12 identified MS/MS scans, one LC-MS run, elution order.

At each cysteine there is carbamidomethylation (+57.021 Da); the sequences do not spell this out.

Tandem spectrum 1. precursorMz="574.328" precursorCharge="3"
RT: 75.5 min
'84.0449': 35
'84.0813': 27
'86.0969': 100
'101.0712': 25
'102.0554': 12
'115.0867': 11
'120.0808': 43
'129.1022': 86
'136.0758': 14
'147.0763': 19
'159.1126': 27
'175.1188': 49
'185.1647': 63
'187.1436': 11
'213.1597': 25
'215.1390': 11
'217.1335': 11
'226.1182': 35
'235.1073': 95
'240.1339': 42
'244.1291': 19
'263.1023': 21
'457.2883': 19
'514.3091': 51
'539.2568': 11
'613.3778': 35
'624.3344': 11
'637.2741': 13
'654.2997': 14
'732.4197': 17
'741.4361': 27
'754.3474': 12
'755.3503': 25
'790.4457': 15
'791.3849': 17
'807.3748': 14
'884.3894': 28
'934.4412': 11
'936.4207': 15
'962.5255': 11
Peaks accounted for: 175.1188 y1 +R; 457.2883 y4 +PGK; 514.3091 y5 +G; 613.3778 y6 +V; 741.4361 y7 +Q; 732.4197 y14²⁺; 240.1339 b2-H2O; 962.5255 b9-H2O; 624.3344 b12-NH3²⁺; 102.0554 a1; 84.0449 imm(E-H2O); 84.0813 imm(K-NH3); 86.0969 imm(L/I); 101.0712 imm(Q)
Plausible peptides: {"EKPQVGEIVQVGPGKR": "90%"}

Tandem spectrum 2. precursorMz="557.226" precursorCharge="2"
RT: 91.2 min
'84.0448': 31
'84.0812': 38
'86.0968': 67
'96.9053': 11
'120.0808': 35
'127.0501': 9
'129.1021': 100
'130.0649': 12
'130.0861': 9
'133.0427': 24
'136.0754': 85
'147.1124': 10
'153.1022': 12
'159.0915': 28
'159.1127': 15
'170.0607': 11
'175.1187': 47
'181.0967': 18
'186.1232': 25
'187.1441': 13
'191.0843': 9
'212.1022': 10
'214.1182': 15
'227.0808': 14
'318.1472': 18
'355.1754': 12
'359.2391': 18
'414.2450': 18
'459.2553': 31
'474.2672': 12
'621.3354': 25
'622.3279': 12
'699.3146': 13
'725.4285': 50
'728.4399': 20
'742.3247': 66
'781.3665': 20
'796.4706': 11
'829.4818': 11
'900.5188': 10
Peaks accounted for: 175.1187 y1 +R; 359.2391 y3 +LA; 474.2672 y4 +D; 621.3354 y5 +F; 781.3665 y6 +C; 86.0968 imm(L/I); 120.0808 imm(F); 133.0427 imm(C(cam))
Plausible peptides: {"GDCCFDLAR": "99%"}

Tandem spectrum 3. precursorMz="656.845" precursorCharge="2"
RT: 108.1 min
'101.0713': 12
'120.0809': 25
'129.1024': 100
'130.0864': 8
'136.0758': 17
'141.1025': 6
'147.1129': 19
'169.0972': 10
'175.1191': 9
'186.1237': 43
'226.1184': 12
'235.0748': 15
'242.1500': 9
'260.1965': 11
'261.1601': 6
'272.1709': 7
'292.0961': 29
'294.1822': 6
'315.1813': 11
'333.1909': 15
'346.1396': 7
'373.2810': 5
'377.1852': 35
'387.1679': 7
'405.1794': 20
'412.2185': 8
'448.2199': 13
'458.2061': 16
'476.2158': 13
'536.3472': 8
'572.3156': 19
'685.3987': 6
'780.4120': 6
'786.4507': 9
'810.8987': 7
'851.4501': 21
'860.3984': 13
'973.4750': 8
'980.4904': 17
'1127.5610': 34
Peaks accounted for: 147.1129 y1 +K; 260.1965 y2 +L; 373.2810 y3 +L; 536.3472 y4 +Y; 780.4120 y6 +ED; 851.4501 y7 +A; 980.4904 y8 +E; 1127.5610 y9 +F; 186.1237 b2 +GK; 333.1909 b3 +F; 129.1024 y1-H2O; 130.0864 y1-NH3; 169.0972 b2-NH3; 315.1813 b3-H2O; 120.0809 imm(F); 136.0758 imm(Y)
Plausible peptides: {"GKFEAEDYLLK": "99%"}

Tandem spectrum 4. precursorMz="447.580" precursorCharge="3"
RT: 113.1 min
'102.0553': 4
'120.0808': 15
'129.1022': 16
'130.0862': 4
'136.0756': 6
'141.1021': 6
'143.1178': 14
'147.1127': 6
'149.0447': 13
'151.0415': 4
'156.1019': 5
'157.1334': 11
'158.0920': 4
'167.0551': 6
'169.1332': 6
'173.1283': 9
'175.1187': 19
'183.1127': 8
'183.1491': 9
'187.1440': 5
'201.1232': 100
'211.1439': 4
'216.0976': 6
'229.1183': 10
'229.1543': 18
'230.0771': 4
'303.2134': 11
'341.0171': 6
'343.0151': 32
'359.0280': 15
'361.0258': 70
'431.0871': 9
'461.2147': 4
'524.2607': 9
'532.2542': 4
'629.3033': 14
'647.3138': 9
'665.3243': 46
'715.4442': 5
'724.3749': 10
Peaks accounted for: 147.1127 y1 +K; 461.2147 y4 +GPC; 532.2542 y5 +A; 129.1022 y1-H2O; 130.0862 y1-NH3; 157.1334 a2; 102.0553 imm(E)
Plausible peptides: {"AIPVTVVEAGPCK": "90%"}

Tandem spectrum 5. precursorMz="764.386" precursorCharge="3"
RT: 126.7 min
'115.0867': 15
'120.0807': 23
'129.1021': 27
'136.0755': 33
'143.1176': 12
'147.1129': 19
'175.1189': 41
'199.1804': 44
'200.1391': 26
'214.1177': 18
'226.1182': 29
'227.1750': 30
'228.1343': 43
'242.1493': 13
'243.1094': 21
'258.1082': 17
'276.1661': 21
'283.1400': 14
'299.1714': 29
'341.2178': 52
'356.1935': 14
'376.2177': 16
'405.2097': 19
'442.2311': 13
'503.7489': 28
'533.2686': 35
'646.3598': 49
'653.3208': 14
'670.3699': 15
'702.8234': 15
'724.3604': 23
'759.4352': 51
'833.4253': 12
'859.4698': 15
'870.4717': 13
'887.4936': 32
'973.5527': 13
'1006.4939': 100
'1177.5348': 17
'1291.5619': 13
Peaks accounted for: 147.1129 y1 +K; 376.2177 y4 +SAA; 653.3208 y6 +NY; 724.3604 y7 +A; 1006.4939 y10 +PGQ; 503.7489 y10²⁺; 227.1750 b2 +II; 341.2178 b3 +N; 129.1021 y1-H2O; 200.1391 y2-H2O; 199.1804 a2; 228.1343 internal VAG; 283.1400 internal PGQ; 299.1714 internal NIA; 356.1935 internal VAGQ; 136.0755 imm(Y)
Plausible peptides: {"IINIASVAGQM(ox)GNPGQANYSAAK": "90%"}

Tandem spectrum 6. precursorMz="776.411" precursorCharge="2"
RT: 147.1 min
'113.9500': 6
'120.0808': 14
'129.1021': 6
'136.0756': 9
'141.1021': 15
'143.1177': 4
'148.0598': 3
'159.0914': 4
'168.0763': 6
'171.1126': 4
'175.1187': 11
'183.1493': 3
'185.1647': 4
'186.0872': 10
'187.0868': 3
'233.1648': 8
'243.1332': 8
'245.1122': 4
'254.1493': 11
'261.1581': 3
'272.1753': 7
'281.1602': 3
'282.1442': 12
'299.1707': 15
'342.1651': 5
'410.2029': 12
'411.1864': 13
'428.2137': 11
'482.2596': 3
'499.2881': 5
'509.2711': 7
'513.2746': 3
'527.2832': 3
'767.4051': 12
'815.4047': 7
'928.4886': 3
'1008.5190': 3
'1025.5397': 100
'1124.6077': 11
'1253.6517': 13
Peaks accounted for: 175.1187 y1 +R; 815.4047 y6; 928.4886 y7 +I; 1025.5397 y8 +P; 513.2746 y8²⁺; 1124.6077 y9 +V; 1253.6517 y10 +E; 186.0872 b2 +QG; 299.1707 b3 +I; 428.2137 b4 +E; 527.2832 b5 +V; 1008.5190 y8-NH3; 168.0763 b2-H2O; 281.1602 b3-H2O; 282.1442 b3-NH3; 410.2029 b4-H2O; 411.1864 b4-NH3; 509.2711 b5-H2O; 499.2881 a5; 767.4051 precursor-H2O²⁺; 143.1177 internal GI-CO; 171.1126 internal GI; 243.1332 internal IE; 136.0756 imm(Y)
Plausible peptides: {"QGIEVPISYQVYR": "99%"}

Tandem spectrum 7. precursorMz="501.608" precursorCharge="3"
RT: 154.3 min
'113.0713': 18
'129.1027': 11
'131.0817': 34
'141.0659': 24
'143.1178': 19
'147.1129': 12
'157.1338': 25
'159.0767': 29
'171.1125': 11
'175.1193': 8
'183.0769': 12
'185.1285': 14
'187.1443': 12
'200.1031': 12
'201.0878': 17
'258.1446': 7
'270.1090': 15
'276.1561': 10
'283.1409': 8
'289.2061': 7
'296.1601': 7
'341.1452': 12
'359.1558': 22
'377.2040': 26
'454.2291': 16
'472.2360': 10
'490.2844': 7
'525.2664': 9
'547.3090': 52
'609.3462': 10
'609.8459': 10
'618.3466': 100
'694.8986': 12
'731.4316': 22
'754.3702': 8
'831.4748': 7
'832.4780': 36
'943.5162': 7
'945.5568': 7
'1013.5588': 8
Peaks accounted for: 147.1129 y1 +K; 276.1561 y2 +E; 377.2040 y3 +T; 490.2844 y4 +L; 547.3090 y5 +G; 618.3466 y6 +A; 731.4316 y7 +L; 832.4780 y8 +T; 159.0767 b2 +GT; 359.1558 b4 +EA; 472.2360 b5 +I; 129.1027 y1-H2O; 258.1446 y2-H2O; 943.5162 y9-NH3; 1013.5588 y10-H2O; 141.0659 b2-H2O; 270.1090 b3-H2O; 341.1452 b4-H2O; 454.2291 b5-H2O; 525.2664 b6-H2O; 754.3702 b8-H2O; 131.0817 a2; 143.1178 internal GL-CO; 157.1338 internal AI-CO; 171.1125 internal GL; 183.0769 internal EA-H2O; 185.1285 internal AI; 200.1031 internal AQ; 201.0878 internal EA
Plausible peptides: {"GTEAIAQTLAGLTEK": "99%"}

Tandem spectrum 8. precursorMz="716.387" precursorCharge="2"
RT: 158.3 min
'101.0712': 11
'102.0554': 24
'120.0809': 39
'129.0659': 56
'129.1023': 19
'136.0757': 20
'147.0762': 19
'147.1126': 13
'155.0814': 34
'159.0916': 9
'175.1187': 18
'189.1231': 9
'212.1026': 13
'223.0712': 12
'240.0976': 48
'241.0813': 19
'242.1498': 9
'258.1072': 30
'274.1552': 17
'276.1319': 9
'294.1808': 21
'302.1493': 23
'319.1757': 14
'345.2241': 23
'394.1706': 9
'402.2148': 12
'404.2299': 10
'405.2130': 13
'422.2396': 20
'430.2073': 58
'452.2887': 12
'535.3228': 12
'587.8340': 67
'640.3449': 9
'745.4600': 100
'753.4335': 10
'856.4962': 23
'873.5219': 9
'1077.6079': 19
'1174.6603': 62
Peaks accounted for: 147.1126 y1 +K; 294.1808 y2 +F; 422.2396 y3 +Q; 535.3228 y4 +I; 745.4600 y6 +PL; 873.5219 y7 +Q; 1077.6079 y9 +GF; 1174.6603 y10 +P; 587.8340 y10²⁺; 258.1072 b2 +EQ; 129.1023 y1-H2O; 404.2299 y3-H2O; 405.2130 y3-NH3; 856.4962 y7-NH3; 240.0976 b2-H2O; 241.0813 b2-NH3; 394.1706 b4-H2O; 102.0554 a1; 155.0814 internal PG; 242.1498 internal IQ; 276.1319 internal FQ; 302.1493 internal PGF; 430.2073 internal QPGF; 452.2887 internal QPLI; 640.3449 internal PGFQPL; 101.0712 imm(Q); 120.0809 imm(F)
Plausible peptides: {"EQPGFQPLIQFK": "99%"}

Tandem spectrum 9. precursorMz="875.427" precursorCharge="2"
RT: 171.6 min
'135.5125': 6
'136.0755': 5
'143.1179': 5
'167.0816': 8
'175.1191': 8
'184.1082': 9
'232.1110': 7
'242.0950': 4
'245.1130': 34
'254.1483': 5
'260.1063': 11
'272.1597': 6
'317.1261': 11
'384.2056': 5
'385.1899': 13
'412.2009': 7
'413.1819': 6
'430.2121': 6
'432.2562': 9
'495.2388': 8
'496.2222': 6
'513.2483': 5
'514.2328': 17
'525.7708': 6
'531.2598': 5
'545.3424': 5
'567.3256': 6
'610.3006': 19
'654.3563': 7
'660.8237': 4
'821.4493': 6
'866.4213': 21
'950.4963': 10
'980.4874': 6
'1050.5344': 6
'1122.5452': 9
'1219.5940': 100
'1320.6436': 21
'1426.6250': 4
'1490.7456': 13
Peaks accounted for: 175.1191 y1 +R; 432.2562 y4 +SLG; 545.3424 y5 +I; 821.4493 y7 +FE; 950.4963 y8 +E; 1122.5452 y10 +GD; 1219.5940 y11 +P; 610.3006 y11²⁺; 1320.6436 y12 +T; 660.8237 y12²⁺; 1490.7456 y14 +GL; 260.1063 b2 +QM; 317.1261 b3 +G; 430.2121 b4 +L; 531.2598 b5 +T; 242.0950 b2-H2O; 412.2009 b4-H2O; 413.1819 b4-NH3; 513.2483 b5-H2O; 514.2328 b5-NH3; 232.1110 a2; 866.4213 precursor-H2O²⁺; 254.1483 internal GLT-H2O; 272.1597 internal GLT
Plausible peptides: {"QMGLTPGDEFEISLGR": "99%"}

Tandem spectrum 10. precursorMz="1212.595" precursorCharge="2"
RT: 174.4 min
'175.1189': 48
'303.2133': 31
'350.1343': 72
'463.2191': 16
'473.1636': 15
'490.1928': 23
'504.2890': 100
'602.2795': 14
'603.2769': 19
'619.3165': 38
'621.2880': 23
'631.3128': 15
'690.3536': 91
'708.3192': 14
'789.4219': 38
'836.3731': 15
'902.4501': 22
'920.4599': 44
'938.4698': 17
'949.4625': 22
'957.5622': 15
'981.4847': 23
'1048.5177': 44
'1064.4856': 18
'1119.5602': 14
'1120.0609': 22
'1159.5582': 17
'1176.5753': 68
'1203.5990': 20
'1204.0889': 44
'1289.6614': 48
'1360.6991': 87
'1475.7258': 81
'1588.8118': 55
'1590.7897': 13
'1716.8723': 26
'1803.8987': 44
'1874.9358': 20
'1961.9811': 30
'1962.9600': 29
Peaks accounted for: 175.1189 y1 +R; 303.2133 y2 +K; 504.2890 y4 +SN; 619.3165 y5 +D; 690.3536 y6 +A; 789.4219 y7 +V; 920.4599 y8 +M; 1048.5177 y9 +Q; 1176.5753 y10 +Q; 1289.6614 y11 +L; 1360.6991 y12 +A; 1475.7258 y13 +D; 1588.8118 y14 +L; 1716.8723 y15 +Q; 1803.8987 y16 +S; 902.4501 y16²⁺; 1874.9358 y17 +A; 1961.9811 y18 +S; 981.4847 y18²⁺; 1119.5602 y20²⁺ +YL; 350.1343 b3 +GEY; 463.2191 b4 +L; 621.2880 b6 +SA; 708.3192 b7 +S; 836.3731 b8 +Q; 949.4625 b9 +L; 1064.4856 b10 +D; 1159.5582 y10-NH3; 603.2769 b6-H2O; 1203.5990 precursor-H2O²⁺; 1204.0889 precursor-NH3²⁺; 1120.0609 y20²⁺+i
Plausible peptides: {"GEYLSASQLDALQQMVADSNKR": "99%"}

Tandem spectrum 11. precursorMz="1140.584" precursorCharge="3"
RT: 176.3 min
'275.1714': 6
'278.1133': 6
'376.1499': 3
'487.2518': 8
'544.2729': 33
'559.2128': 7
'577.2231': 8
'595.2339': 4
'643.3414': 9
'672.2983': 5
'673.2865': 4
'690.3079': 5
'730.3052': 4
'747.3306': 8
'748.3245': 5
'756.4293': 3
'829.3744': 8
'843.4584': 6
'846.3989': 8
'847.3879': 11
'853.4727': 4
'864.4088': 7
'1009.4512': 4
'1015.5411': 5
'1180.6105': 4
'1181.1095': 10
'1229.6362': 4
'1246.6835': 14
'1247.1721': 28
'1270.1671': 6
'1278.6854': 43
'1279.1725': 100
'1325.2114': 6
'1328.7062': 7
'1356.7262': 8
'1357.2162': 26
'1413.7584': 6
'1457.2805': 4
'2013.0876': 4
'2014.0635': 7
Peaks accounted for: 275.1714 y3 +AGK; 487.2518 y5 +PD; 544.2729 y6 +G; 643.3414 y7 +V; 756.4293 y8 +L; 843.4584 y9 +S; 1015.5411 y11 +TA; 1229.6362 y13 +DV; 1180.6105 y24²⁺; 1356.7262 y28²⁺; 595.2339 b5; 864.4088 b8 +LGV; 1270.1671 y26-NH3²⁺; 376.1499 b3-H2O; 577.2231 b5-H2O; 690.3079 b6-H2O; 747.3306 b7-H2O; 846.3989 b8-H2O; 847.3879 b8-NH3; 278.1133 internal YN; 1181.1095 y24²⁺+i; 1357.2162 y28²⁺+i
Plausible peptides: {"ETYNSLGVPVGSTVQAIQAM(ox)KDVTASLVGPDAGK": "90%"}

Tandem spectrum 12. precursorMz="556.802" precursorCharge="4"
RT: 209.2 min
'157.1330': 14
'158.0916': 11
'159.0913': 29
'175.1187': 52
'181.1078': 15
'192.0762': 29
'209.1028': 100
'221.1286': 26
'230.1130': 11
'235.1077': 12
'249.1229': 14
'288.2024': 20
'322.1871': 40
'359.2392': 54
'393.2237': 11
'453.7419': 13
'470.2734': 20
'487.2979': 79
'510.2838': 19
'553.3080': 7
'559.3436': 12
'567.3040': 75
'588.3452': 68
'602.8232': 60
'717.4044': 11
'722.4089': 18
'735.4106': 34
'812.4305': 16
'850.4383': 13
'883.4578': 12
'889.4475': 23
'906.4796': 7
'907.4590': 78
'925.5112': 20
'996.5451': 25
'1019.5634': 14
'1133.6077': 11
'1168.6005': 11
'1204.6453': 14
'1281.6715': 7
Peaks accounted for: 175.1187 y1 +R; 288.2024 y2 +I; 359.2392 y3 +A; 487.2979 y4 +Q; 588.3452 y5 +T; 735.4106 y6 +F; 850.4383 y7 +D; 907.4590 y8 +G; 209.1028 b2 +AH; 322.1871 b3 +L; 393.2237 b4 +A; 906.4796 b8; 453.7419 b8²⁺; 1019.5634 b9 +L; 510.2838 b9²⁺; 1133.6077 b10 +N; 567.3040 b10²⁺; 1204.6453 b11 +A; 602.8232 b11²⁺; 158.0916 y1-NH3; 470.2734 y4-NH3; 717.4044 y6-H2O; 889.4475 b8-NH3; 181.1078 a2; 221.1286 internal FT-CO; 230.1130 internal TQ; 249.1229 internal FT
Plausible peptides: {"AHLAIRDELNAIGDFTQAIR": "99%"}

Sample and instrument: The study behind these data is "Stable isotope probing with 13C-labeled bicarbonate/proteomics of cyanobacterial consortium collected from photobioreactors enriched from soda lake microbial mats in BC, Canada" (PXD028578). Organism of origin: Phormidium sp. OSCR. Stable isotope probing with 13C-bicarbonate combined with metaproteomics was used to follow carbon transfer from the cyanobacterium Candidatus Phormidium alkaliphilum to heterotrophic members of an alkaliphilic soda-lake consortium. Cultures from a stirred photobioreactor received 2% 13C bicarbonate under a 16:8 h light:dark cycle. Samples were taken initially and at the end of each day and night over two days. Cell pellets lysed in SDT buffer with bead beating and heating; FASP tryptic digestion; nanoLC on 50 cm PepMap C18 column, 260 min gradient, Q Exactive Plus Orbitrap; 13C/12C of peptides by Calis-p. The sample: material: cell pellet; treatment: 13C-bicarbonate (2% 13C); setting: stirred photobioreactor, 16:8 h light:dark. For digestion, trypsin was used. Tandem mass spectra were obtained by HCD.